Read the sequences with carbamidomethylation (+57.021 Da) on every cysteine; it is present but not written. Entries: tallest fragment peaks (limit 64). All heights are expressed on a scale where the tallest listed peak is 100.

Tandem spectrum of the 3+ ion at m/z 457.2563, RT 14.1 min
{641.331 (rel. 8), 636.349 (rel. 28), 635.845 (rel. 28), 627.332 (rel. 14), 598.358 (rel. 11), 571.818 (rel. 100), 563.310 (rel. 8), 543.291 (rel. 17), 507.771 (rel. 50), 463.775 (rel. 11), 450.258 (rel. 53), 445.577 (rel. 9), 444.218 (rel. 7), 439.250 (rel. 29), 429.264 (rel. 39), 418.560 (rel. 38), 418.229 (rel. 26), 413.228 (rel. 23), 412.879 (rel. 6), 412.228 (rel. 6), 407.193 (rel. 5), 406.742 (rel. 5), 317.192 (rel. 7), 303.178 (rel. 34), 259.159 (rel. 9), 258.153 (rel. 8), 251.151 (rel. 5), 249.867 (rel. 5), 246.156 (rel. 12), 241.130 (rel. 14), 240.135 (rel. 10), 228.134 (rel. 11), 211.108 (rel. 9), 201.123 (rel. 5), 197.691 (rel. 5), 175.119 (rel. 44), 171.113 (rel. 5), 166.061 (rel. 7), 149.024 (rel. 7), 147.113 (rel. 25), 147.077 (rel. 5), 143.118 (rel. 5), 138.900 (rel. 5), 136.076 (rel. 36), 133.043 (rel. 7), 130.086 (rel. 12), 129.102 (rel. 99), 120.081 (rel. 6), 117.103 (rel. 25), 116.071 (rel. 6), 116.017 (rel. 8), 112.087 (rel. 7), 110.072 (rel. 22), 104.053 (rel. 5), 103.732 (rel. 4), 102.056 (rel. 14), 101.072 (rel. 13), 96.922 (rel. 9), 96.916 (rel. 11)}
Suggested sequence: VQKDSLRPEAAR
Confidence: 0.99
Molecular formula: C57H100N20O19
Bond coverage: 9 of 11
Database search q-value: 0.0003
From protein: Thimet oligopeptidase (THOP1, P52888)
What each peak is:
571.818: y10++
450.258: y8++
507.771: y9++
175.119: y1
636.349: y11++ M+1
635.845: y11++
543.291: y5
102.056: E immonium
627.332: y11-NH3++
101.072: Q immonium
246.156: y2
228.134: b2
211.108: b2-NH3
563.310: y10-NH3++
317.192: y3
112.087: R-NH3 immonium
406.742: y7++

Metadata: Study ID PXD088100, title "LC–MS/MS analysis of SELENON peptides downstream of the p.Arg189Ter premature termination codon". organism=Homo sapiens. Experimental condition: strain: HEK293; material: cultured cells; genotype: expressing SELENON R189* nonsense variant (FLAG-tagged); treatment: sodium selenite; dose: 1 µM; extract: FLAG immunoprecipitation, gel-separated. Enzymatic digestion was performed using trypsin. Note that the data were acquired on Q Exactive with HCD fragmentation.